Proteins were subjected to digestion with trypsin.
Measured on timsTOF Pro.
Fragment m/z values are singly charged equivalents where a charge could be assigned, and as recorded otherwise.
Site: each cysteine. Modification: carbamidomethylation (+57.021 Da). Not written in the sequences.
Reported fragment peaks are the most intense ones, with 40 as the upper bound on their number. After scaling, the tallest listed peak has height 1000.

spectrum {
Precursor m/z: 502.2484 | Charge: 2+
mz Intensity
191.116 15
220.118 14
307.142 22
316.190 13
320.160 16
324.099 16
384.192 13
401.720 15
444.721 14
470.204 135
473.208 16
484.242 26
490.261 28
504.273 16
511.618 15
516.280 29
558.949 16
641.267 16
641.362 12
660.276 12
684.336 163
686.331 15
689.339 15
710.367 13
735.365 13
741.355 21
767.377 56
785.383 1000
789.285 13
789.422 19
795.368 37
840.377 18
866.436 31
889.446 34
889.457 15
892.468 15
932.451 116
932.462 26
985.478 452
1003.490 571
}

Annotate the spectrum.
a2 (191.116), y2 (307.142), b3 (320.160), int. YC (324.099), y5-H2O(2+) (384.192), y3 (470.204), b4-H2O (516.280), y4 (684.336), y5-H2O (767.377), y5 (785.383), y6 (932.451), parent (1003.490)

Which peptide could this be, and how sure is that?
AFTK(+86.04)YCK
Confidence: good, 90%